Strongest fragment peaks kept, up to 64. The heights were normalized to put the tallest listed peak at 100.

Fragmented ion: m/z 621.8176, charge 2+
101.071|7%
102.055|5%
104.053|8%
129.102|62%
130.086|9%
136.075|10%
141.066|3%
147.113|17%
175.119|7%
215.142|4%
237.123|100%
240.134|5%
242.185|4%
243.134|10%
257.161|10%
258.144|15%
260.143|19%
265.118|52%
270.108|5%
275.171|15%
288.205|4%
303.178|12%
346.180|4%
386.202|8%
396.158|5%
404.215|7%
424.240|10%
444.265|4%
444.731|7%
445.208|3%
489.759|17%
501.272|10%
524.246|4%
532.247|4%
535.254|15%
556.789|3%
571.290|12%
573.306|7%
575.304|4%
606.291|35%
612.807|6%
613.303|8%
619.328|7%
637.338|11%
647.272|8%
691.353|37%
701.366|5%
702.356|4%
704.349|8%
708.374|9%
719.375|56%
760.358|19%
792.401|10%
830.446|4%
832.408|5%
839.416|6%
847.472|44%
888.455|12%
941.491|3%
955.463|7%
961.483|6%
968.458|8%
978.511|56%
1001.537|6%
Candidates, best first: {"TYMKLAMEQK": "confident, 99%"}
Monoisotopic mass: 1241.6148 Da
Precursor error: +4.7 ppm
Intensity explained: 81%
Cleavages seen: 9 of 9
Organism: Akkermansia muciniphila
Residues the ladder does not order: none
Fragment annotation: 147.113 y1 +K, 275.171 y2 +Q, 404.215 y3 +E, 535.254 y4 +M, 606.291 y5 +A, 719.375 y6 +L, 847.472 y7 +K, 424.240 y7^2+, 978.511 y8 +M, 489.759 y8^2+, 571.290 y9^2+ +Y, 265.118 b2 +TY, 396.158 b3 +M, 637.338 b5 +KL, 708.374 b6 +A, 839.416 b7 +M, 968.458 b8 +E, 129.102 y1-H2O, 130.086 y1-NH3, 257.161 y2-H2O, 258.144 y2-NH3, 386.202 y3-H2O, 701.366 y6-H2O, 830.446 y7-NH3, 961.483 y8-NH3, 619.328 b5-H2O, 691.353 b6-NH3, 346.180 b6-NH3^2+, 237.123 a2, 612.807 precursor-H2O^2+, 613.303 precursor-NH3^2+, 242.185 int(KL), 260.143 int(MK), 444.265 int(MKLA), 445.208 int(LAME), 101.071 Q immonium, 102.055 E immonium, 104.053 M immonium, 136.075 Y immonium

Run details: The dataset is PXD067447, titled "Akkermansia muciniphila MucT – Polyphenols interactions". The sample was taken from Akkermansia muciniphila ATCC BAA-835. Digestion was done with trypsin. The mass spectrometer used was Orbitrap Exploris 480, with HCD as the fragmentation method.